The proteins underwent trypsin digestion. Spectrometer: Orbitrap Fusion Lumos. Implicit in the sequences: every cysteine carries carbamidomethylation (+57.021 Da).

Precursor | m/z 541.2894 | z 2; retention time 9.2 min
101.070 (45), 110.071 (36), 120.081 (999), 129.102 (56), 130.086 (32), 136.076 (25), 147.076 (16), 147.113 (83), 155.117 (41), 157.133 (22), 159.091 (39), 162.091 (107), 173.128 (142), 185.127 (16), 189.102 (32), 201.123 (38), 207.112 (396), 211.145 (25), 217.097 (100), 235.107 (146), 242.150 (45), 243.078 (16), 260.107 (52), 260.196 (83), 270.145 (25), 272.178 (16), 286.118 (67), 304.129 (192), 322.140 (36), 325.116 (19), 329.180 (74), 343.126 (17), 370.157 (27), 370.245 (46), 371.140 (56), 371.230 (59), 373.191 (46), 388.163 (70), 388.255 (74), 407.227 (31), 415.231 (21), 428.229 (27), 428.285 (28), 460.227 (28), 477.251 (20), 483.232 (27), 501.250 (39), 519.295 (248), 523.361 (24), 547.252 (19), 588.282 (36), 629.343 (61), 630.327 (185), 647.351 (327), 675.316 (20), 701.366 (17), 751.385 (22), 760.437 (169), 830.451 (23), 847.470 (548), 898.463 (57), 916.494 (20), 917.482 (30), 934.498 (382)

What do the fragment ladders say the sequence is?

Precursor neutral mass is 1080.564 Da (m/z 541.2894, charge state 2+).

In the y series, reading runs from the C-terminus and begins at water plus a proton (19.018):
y1 147.113: +128.095 = K
y2 260.196: +113.083 = L/I
y3 388.255: +128.059 = Q
y4 519.295: +131.040 = M
y5 647.351: +128.056 = Q
y6 760.437: +113.086 = L/I
y7 847.470: +87.033 = S
y8 934.498: +87.028 = S
MH+ exceeds the last y ion by 147.07, corresponding to F

The b ladder begins at 1.007 (a proton) and is read from the N-terminus:
b2 235.107: +234.100 = a mass that would fit A + Y, or F + S, or H + P
b3 322.140: +87.033 = S

The spectrum matches FSSIQMQLK, whose calculated mass is 1080.564 Da. The mass differences alone cannot distinguish L from I.

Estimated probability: 0.99
Interpreted peaks: 147.113 = y1 | 260.196 = y2 | 388.255 = y3 | 519.295 = y4 | 647.351 = y5 | 760.437 = y6 | 847.470 = y7 | 934.498 = y8 | 235.107 = b2 | 322.140 = b3 | 129.102 = y1-H2O | 130.086 = y1-NH3 | 370.245 = y3-H2O | 371.230 = y3-NH3 | 630.327 = y5-NH3 | 415.231 = y7-H2O^2 | 916.494 = y8-H2O | 917.482 = y8-NH3 | 217.097 = b2-H2O | 304.129 = b3-H2O | 207.112 = a2 | 173.128 = int. SI-CO | 201.123 = int. SI | 242.150 = int. IQ | 260.107 = int. QM | 329.180 = int. SIQ | 373.191 = int. IQM | 388.163 = int. QMQ | 501.250 = int. IQMQ | 101.070 = immonium Q | 120.081 = immonium F